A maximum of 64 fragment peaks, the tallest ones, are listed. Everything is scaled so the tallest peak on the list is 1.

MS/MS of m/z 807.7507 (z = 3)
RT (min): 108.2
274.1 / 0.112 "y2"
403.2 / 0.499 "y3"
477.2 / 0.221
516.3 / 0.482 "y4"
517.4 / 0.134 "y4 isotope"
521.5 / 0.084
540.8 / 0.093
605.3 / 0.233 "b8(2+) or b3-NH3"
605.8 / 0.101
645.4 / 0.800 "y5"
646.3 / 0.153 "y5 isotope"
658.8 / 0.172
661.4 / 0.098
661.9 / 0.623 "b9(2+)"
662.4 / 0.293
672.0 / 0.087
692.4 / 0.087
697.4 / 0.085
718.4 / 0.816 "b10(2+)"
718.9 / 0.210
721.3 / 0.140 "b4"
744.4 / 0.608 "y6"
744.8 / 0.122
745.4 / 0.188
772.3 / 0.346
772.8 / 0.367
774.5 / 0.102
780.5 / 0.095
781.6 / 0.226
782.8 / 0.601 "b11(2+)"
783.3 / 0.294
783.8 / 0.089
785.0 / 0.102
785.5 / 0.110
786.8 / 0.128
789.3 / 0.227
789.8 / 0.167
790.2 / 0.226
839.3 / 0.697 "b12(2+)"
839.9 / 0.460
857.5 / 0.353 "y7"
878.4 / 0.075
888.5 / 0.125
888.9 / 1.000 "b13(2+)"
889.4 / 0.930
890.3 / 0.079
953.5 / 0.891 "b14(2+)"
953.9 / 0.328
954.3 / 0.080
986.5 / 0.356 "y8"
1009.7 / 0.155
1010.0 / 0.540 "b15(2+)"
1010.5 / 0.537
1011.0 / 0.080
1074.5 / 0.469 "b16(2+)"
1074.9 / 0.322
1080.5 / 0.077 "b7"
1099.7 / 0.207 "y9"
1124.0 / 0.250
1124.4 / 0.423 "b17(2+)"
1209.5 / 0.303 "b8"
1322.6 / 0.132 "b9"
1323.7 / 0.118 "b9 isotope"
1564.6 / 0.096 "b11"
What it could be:
* [+304.2071]-ADMVDDEEILELVELEVR, 99%
Modifications: a TMTpro tag on the N-terminus
Precursor mass error: -0.6 ppm
Matched intensity: 58%
Cleavages seen: 12 of 17
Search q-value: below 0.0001
Organism: Streptomyces formicae
Measured neutral mass: 2420.230 Da
Order taken from the database: A1-V4, D5-E7

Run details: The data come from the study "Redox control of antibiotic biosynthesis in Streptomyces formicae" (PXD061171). The sample was taken from Streptomyces formicae. Sample conditions: material: whole-cell biomass; medium: SFM agar; time: 5 days growth. Protein digestion was performed with trypsin. Setup: Orbitrap Eclipse, CID. Fragments were measured at unit resolution, so match them within 0.5 m/z.